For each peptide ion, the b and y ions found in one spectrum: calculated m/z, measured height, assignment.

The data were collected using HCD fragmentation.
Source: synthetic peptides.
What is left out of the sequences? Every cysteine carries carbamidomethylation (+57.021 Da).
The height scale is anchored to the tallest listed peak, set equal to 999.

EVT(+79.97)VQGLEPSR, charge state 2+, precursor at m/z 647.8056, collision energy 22
175.12 30 y1
359.20 589 y3
393.71 40 y7^2
410.13 410 b3
443.24 70 y8^2
488.25 490 y4
509.20 110 b4
601.33 150 y5
637.26 50 b5
658.35 879 y6
786.41 779 y7
807.36 60 b7
885.48 999 y8
936.41 40 b8

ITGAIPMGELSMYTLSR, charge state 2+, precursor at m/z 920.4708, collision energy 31
175.12 50 y1
215.14 100 b2
272.16 110 b3
343.20 639 b4
456.28 60 b5
476.28 30 y4
639.35 30 y5
692.83 130 y12^2
749.38 20 y13^2
770.39 30 y6
857.42 130 y7
970.50 90 y8
1099.55 10 y9
1156.57 160 y10
1287.61 70 y11
1384.66 999 y12
1497.74 10 y13

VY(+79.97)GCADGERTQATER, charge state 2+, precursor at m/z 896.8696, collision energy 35
175.12 280 y1
343.11 130 b2
400.13 40 b3
431.23 40 y7^2
476.25 70 y4
524.26 999 y9^2
581.78 40 y10^2
604.30 40 y5
617.29 40 y11^2
705.35 130 y6
725.82 140 y13^2
1618.62 40 b14

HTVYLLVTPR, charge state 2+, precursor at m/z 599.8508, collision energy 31
175.12 40 y1
239.11 749 b2
272.17 90 y2
338.18 110 b3
373.22 110 y3
472.29 140 y4
501.25 70 b4
585.37 250 y5
614.33 60 b5
698.46 250 y6
727.41 30 b6
826.48 30 b7
861.52 669 y7
960.59 999 y8
1061.64 679 y9

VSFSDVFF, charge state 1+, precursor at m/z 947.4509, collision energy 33
187.11 303 b2
313.15 382 y2
334.18 191 b3
421.21 326 b4
536.24 999 b5
635.30 123 b6

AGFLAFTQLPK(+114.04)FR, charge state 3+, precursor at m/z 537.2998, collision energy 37
129.07 40 b2
175.12 60 y1
276.13 120 b3
322.19 40 y2
331.19 180 y4^2
389.22 40 b4
460.26 30 b5
564.33 60 y3
607.32 20 b6
661.38 999 y4
708.37 10 b7
774.46 210 y5
902.52 100 y6
1003.57 110 y7
1150.64 40 y8
1221.67 30 y9

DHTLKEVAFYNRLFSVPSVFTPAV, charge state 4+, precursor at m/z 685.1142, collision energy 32
118.09 100 y1
189.12 80 y2
199.11 20 b5^3
253.09 140 b2
286.18 999 y3
354.14 90 b3
387.22 80 y4
412.22 20 b7^2
447.74 20 b8^2
467.22 50 b4
521.27 20 b9^2
595.32 30 b5
607.98 50 b15^3
641.00 20 b16^3
702.37 20 b18^3
724.36 20 b6
794.42 50 b13^2
818.09 40 b21^3
823.43 40 b7
867.95 90 b14^2
894.47 40 b8
911.47 200 b15^2
961.00 490 b16^2
1009.53 20 b17^2
1041.54 10 b9
1053.04 170 b18^2
1102.58 140 b19^2
1176.11 20 b20^2

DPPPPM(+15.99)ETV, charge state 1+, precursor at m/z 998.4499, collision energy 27
213.09 10 b2
310.14 50 b3
407.19 30 b4
592.26 60 y5
651.28 20 b6
689.32 170 y6
780.32 30 b7
786.37 999 y7
881.37 20 b8
883.42 80 y8